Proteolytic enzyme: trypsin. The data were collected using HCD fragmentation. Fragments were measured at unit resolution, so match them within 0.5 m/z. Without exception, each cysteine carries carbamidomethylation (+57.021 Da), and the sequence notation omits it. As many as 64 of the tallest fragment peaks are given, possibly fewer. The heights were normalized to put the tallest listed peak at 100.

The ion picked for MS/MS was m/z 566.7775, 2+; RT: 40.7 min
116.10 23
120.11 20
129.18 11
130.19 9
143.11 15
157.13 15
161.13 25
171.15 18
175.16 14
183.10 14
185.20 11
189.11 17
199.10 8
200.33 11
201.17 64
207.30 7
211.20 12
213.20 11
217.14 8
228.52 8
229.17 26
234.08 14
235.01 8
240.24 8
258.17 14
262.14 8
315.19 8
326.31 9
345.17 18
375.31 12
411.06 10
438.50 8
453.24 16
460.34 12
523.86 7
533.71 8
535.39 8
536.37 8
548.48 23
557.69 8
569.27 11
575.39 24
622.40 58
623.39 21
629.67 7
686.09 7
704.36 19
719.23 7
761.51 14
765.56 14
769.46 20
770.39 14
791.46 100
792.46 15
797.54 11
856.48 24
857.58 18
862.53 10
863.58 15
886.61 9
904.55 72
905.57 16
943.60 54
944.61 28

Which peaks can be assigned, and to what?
{"791.46": "y_7", "904.55": "y_8", "201.17": "a_2", "229.17": "b_2", "575.39": "y_5", "704.36": "y_6", "345.17": "y_3", "905.57": "y_8 13C", "792.46": "y_7 13C", "157.13": "y_1-H2O", "175.16": "y_1", "211.20": "b_2-H2O", "460.34": "y_4"}

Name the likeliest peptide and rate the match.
{"EVLSEDDVAR": "secure"}

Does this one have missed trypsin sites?
None were missed.

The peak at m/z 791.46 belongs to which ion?
The ion at m/z 791.46 is y_7, corresponding to the last 7 residues (SEDDVAR), charge 1+.

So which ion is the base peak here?
That peak, m/z 791.46, is y_7: the last 7 residues (SEDDVAR), charge 1+.

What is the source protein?
Glutamate--tRNA ligase (gltX, Q9RX30), residues 330 to 339.